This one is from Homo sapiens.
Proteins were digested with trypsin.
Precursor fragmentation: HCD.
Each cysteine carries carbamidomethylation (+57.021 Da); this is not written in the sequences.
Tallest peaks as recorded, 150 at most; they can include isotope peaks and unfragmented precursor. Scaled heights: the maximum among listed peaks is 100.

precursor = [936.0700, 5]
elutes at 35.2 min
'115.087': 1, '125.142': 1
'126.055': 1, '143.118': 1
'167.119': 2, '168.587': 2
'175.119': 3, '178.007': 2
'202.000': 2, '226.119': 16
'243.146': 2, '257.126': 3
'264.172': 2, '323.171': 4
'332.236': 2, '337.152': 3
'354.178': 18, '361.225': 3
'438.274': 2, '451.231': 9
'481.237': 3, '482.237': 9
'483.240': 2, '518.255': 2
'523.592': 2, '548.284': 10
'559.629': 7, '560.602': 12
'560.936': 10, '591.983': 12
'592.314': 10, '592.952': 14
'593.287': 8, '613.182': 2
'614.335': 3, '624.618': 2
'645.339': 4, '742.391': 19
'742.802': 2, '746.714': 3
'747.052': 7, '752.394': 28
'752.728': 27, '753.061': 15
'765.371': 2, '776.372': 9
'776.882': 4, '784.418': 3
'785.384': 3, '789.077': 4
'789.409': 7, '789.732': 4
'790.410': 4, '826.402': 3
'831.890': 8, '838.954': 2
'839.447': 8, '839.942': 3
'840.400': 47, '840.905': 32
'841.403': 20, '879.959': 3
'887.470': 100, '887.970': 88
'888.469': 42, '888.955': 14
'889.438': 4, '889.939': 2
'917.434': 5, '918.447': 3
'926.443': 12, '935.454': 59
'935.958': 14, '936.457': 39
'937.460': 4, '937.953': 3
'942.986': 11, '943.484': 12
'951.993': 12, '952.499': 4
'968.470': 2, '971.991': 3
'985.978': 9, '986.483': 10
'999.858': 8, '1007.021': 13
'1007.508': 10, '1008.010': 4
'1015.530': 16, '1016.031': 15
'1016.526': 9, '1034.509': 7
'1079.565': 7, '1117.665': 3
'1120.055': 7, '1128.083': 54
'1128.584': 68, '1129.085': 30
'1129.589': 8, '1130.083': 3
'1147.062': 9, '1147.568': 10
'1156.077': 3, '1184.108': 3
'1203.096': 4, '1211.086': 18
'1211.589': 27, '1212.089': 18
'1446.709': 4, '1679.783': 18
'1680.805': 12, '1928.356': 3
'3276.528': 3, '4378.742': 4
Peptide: VTYSSNHHLQQQQQPPPPPQQPQQQPPPQLQLQPGEEERR with an M+1 precursor, leaning, 80%; VTYSSNHHLQQQQQPPPPPQQ(deam)PQQQPPPQLQLQPGEEERR, doubtful, 5%
From protein: SLIT and NTRK-like protein 5 (SLITRK5, O94991)
Residues: 784-823
Organism: Homo sapiens
Peaks accounted for (best match): 175.119 y1; 838.954 y14++; 559.629 y14+++; 887.470 y15++; 591.983 y15+++; 1015.530 y17++; 1079.565 y18++; 1128.083 y19++; 752.394 y19+++; 776.372 b13++; 1679.783 b14; 840.400 b14++; 560.602 b14+++; 592.952 b15+++; 985.978 b17++; 1034.509 b18++; 1147.062 b20++; 1211.086 b21++; 548.284 y9-H2O++; 942.986 y16-NH3++; 1007.021 y17-NH3++; 831.890 b14-NH3++; 226.119 internal QP; 257.126 internal QQ; 323.171 internal QPP; 354.178 internal QQP; 451.231 internal QQPP; 482.237 internal QQQP; 614.335 internal PPPPPQ; 645.339 internal PPPPQQ; 483.240 internal QQQP iso1; 560.936 b14+++ iso1; 592.314 y15+++ iso1; 593.287 b15+++ iso1; 752.728 y19+++ iso1; 753.061 y19+++ iso2; 840.905 b14++ iso1; 841.403 b14++ iso2; 887.970 y15++ iso1; 888.469 y15++ iso2; 943.484 y16-NH3++ iso1; 986.483 b17++ iso1; 1016.031 y17++ iso1; 1016.526 y17++ iso2; 1128.584 y19++ iso1; 1129.085 y19++ iso2; 1129.589 y19++ iso3; 1147.568 b20++ iso1; 1211.589 b21++ iso1; 1212.089 b21++ iso2